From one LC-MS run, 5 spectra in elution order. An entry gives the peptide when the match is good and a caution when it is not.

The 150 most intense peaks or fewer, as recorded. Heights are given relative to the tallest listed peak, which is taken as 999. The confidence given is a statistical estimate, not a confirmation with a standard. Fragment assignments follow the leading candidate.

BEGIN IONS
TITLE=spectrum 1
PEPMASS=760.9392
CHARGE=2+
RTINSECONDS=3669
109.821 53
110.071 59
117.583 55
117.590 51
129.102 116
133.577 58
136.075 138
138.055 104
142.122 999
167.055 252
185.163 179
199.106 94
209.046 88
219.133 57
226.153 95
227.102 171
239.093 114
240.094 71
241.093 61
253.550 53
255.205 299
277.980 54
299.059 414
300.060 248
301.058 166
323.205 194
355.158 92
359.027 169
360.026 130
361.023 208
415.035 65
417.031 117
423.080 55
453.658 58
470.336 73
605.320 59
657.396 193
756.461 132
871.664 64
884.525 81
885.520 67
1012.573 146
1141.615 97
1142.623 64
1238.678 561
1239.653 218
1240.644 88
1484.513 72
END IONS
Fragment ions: none
Sequence: no confident match

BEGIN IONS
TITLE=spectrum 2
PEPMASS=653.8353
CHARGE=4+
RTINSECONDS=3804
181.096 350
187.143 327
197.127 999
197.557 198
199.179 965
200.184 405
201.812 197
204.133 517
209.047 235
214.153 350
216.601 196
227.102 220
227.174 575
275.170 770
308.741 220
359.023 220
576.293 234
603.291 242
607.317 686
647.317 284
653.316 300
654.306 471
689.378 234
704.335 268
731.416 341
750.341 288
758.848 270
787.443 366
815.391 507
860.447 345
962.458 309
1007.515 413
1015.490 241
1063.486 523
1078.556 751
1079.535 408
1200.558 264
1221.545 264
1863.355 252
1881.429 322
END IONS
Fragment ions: none
Sequence: unassigned

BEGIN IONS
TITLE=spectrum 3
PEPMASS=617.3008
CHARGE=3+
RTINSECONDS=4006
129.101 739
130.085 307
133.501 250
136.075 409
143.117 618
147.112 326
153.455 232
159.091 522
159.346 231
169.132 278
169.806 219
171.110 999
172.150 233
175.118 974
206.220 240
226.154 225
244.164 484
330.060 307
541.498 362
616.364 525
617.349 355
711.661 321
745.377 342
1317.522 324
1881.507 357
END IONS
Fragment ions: none
Sequence: unassigned

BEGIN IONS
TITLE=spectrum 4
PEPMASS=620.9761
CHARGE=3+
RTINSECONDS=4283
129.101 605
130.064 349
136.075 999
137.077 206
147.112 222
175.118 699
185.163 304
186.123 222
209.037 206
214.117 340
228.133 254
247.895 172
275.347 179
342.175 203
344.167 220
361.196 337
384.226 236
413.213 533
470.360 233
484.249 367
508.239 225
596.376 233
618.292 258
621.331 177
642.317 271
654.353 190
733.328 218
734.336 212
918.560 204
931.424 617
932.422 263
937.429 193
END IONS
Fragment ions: none
Sequence: unassigned

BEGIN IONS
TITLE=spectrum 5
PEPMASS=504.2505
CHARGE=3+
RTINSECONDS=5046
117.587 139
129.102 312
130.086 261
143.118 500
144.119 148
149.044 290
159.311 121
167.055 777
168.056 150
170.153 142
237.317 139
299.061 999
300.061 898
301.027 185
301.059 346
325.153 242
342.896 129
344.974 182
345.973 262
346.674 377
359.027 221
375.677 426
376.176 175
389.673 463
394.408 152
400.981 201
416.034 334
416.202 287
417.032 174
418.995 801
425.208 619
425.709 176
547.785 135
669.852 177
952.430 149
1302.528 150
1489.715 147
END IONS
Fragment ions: none
Sequence: unknown

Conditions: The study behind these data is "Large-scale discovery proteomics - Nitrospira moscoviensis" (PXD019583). Species of origin: Nitrospira moscoviensis. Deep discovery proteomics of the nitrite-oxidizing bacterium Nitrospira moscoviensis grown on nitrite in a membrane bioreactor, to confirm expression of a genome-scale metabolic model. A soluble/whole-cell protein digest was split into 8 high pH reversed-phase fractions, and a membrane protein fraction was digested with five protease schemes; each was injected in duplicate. Sample conditions: run type: fraction series; strain: M-1; genome: NZ_CP011801.1; material: cells; medium: NOB mineral salts medium with nitrite; setting: membrane bioreactor, steady state; extract: soluble protein fraction, high pH reversed-phase fractionated; fraction: high pH fraction 5. Proteins were proteolysed with trypsin. Instrument: Q Exactive.